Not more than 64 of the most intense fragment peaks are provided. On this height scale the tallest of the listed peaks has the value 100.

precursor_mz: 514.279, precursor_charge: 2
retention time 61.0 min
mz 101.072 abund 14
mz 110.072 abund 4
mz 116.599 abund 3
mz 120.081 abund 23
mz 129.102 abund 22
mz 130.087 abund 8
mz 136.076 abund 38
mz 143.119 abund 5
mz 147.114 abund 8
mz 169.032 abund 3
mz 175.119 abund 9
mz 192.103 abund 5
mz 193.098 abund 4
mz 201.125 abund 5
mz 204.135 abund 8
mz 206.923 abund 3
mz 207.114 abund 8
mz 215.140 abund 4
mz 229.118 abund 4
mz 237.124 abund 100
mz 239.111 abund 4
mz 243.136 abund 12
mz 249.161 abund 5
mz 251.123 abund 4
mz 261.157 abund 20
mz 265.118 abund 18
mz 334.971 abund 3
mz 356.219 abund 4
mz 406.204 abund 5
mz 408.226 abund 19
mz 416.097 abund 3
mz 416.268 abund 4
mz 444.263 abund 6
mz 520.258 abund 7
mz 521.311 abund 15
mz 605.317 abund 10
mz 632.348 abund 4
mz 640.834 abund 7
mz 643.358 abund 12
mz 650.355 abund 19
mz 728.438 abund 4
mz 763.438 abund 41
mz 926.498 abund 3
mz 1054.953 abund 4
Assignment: TYLELFGGK (near certain, 99%)
Modified residues: none; Matched intensity: 71%; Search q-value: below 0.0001; Observed mass: 1026.543 Da
Peak labels:
120.081	imm(F)
129.102	y_1-H2O
130.087	y_1-NH3
136.076	imm(Y)
147.114	y_1
204.135	y_2
215.140	internal-LE-CO
237.124	a_2
243.136	internal-LE
261.157	y_3
265.118	b_2
356.219	internal-LEL
408.226	y_4
521.311	y_5
632.348	y_6-H2O
650.355	y_6
763.438	y_7
926.498	y_8

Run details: Sample: Saccharomyces cerevisiae. The proteins had been digested by trypsin. The fragmentation method was HCD.